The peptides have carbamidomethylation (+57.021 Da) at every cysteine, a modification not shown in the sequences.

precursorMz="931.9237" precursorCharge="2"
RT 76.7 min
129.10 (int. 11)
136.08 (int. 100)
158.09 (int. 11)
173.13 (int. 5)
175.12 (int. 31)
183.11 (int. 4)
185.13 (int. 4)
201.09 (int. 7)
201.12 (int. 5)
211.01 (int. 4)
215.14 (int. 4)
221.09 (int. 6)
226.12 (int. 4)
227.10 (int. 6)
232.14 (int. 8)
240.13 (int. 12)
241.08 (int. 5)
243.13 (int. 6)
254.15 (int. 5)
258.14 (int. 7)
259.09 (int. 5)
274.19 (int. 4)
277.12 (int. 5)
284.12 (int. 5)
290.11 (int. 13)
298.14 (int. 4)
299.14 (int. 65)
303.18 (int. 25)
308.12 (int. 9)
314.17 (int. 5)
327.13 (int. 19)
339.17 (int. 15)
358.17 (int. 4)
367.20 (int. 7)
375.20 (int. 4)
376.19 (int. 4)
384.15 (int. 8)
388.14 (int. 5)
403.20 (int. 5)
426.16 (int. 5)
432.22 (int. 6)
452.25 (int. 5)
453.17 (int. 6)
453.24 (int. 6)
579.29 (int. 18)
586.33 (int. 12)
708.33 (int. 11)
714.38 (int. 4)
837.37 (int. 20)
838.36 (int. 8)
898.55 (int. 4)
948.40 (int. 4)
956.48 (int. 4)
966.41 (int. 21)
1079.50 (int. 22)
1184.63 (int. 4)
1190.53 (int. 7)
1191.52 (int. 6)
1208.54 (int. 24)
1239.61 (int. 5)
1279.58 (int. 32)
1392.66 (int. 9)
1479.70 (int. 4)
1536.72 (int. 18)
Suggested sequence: YYGSLAQ[Deamidated]LEEEFEAGR, probability 99%
Modified residues: deamidation on Q7
Monoisotopic mass: 1861.8370 Da
Precursor mass error: -2.2 ppm
Matched intensity: 80%
Bonds covered: 14 of 15
Neutral mass: 1861.833 Da
Order taken from the database: none
Explained peaks:
136.08 → immonium Y
158.09 → y1-NH3
173.13 → internal SL-CO
175.12 → y1
183.11 → internal SL-H2O
185.13 → internal LA
201.09 → internal AQ[Deamidated]
201.12 → internal SL
215.14 → internal Q[Deamidated]L-CO
221.09 → internal YG
232.14 → y2
240.13 → internal GSL-H2O
241.08 → internal EE-H2O
243.13 → internal Q[Deamidated]L
258.14 → internal GSL
259.09 → internal EE
277.12 → internal EF
290.11 → internal YGS-H2O
299.14 → a2
303.18 → y3
308.12 → internal YGS
314.17 → internal LAQ[Deamidated]
327.13 → b2
384.15 → b3
432.22 → y4
453.17 → b4-H2O
579.29 → y5
708.33 → y6
837.37 → y7
948.40 → y8-H2O
966.41 → y8
1079.50 → y9
1190.53 → y10-H2O
1191.52 → y10-NH3
1208.54 → y10
1279.58 → y11
1392.66 → y12
1479.70 → y13
1536.72 → y14

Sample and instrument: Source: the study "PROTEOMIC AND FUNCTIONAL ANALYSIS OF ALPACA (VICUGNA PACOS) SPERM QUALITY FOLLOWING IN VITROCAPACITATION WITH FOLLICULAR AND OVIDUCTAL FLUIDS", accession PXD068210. Species: Vicugna pacos. Experimental condition: material: follicular fluid; time: preovulatory (7-9 mm follicles). Protease used: trypsin. The fragmentation method was HCD, and the measurements were made on Q Exactive.